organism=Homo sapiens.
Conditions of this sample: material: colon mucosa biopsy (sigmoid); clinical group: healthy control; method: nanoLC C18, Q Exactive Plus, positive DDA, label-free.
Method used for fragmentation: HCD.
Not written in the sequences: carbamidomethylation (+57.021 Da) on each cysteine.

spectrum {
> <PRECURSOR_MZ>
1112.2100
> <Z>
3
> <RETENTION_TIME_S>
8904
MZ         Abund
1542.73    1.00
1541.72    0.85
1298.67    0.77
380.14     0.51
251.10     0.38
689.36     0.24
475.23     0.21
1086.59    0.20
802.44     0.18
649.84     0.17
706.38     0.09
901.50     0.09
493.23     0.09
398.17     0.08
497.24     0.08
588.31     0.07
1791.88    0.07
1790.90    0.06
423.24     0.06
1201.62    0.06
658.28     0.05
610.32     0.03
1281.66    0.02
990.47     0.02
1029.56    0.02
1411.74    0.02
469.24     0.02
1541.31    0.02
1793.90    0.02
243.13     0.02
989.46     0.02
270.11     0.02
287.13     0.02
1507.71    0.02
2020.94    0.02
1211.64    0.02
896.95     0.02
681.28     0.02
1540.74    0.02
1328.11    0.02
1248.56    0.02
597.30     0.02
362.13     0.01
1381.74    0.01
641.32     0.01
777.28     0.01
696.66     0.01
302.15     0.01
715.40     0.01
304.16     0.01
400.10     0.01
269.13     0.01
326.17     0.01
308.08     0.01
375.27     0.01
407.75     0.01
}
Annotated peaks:
- 304.16: y2
- 475.23: y4
- 588.31: y5
- 689.36: y6
- 802.44: y7
- 901.50: y8
- 1029.56: y9
- 1086.59: y10
- 1201.62: y11
- 1298.67: y12
- 649.84: y12^2
- 706.38: y13^2
- 1790.90: y16
- 287.13: y2-17
- 641.32: y12-17^2
- 270.11: internal PDG
- 326.17: internal LPD
- 362.13: internal SYE-18
- 380.14: internal SYE
- 398.17: internal PDGQ
- 493.23: internal SYEL
- 497.24: internal PDGQV
- 610.32: internal PDGQVI
ID: [Carbamyl]-QEMVRAAASSSPERSYELPDGQVITIGNER isolated at M+1, probability 90%
PTMs: carbamylation on the N-terminus | Elemental formula: C138H225N43O51S | Monoisotopic mass: 3332.6055 Da | Backbone bonds with an ion: 12 of 29 | Protein: Beta-actin-like protein 2 (ACTBL2, Q562R1) | Residues: 226-255 | Protein's organism: Homo sapiens | Measured neutral mass: 3333.608 Da (M+1 peak)